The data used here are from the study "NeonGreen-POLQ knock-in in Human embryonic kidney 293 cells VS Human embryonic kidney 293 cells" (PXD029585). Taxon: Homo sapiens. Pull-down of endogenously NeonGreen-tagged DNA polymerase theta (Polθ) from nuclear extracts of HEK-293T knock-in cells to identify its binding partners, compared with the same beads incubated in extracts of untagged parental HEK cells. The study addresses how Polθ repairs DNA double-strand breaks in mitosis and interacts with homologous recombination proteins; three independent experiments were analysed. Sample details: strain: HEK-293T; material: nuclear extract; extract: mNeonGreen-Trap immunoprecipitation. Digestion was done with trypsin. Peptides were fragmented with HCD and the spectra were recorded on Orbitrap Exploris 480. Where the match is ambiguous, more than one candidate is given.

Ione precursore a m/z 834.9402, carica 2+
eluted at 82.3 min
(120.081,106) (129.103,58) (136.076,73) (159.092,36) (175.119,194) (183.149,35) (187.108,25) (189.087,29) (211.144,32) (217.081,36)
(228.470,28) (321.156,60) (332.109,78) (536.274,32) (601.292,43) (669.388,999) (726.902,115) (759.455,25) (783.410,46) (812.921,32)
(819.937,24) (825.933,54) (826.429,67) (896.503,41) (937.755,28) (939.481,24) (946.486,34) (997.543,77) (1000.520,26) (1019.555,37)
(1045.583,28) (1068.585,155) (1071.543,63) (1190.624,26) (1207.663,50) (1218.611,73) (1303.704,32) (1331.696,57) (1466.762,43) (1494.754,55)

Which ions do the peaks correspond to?
175.119: y1 +R; 783.410: y6; 896.503: y7 +L; 997.543: y8 +T; 1068.585: y9 +A; 669.388: y11(2+) +LR; 726.902: y12(2+) +D; 217.081: b2 +SE; 332.109: b3 +D; 601.292: b5 +LR; 1071.543: b10; 536.274: b10(2+); 1218.611: b11 +F; 1331.696: b12 +L; 1494.754: b13 +Y; 321.156: y2-NH3; 1207.663: y10-NH3; 189.087: a2; 1190.624: a11; 1303.704: a12; 1466.762: a13; 825.933: parent-H2O(2+); 826.429: parent-NH3(2+); 120.081: F immonium; 136.076: Y immonium

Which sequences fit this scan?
{"SEDLRATLNAFLYR": "99%"}